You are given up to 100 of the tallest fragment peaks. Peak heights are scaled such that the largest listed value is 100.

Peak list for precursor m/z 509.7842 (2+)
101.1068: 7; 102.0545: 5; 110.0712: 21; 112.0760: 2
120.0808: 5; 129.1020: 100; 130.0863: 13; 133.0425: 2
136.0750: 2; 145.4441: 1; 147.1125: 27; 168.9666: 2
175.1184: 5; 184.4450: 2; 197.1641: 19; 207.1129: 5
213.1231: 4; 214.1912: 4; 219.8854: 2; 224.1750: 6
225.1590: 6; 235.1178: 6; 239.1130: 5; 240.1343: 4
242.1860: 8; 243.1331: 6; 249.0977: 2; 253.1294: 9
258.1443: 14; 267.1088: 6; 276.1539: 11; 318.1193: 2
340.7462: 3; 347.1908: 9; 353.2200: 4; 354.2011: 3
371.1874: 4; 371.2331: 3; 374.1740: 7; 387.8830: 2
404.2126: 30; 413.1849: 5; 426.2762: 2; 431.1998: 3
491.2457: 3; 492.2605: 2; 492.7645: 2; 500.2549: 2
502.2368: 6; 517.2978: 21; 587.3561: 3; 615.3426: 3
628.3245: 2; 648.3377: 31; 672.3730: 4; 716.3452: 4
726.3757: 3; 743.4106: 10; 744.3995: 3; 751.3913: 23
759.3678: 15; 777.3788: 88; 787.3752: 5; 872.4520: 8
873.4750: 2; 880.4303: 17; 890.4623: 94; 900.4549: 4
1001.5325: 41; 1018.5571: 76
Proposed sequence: KLEMLGAEK
P(correct): 99%
Modifications: none; Molecular formula: C44H79N11O14S; Calculated monoisotopic mass: 1017.5529 Da; Precursor mass error: +1.0 ppm; Bond coverage: 8 of 8; Precursor neutral mass: 1017.554 Da; Residues whose order the peaks leave open: none
Peak assignments: a1 = 101.1068, imm. E = 102.0545, y1-H2O = 129.1020, y1-NH3 = 130.0863, y1 = 147.1125, a2 = 214.1912, b2-H2O = 224.1750, b2-NH3 = 225.1590, b2 = 242.1860, int(LE) = 243.1331, y2-H2O = 258.1443, y2 = 276.1539, y3 = 347.1908, b3-H2O = 353.2200, b3-NH3 = 354.2011, int(LEM) = 374.1740, y4 = 404.2126, y5 = 517.2978, y6 = 648.3377, b6 = 672.3730, b7 = 743.4106, y7-H2O = 759.3678, y7 = 777.3788, b8 = 872.4520, y8 = 890.4623, p = 1018.5571

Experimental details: Conditions of this sample: material: cells. Cleavage enzyme: trypsin. The measurements were made on Orbitrap Fusion Lumos.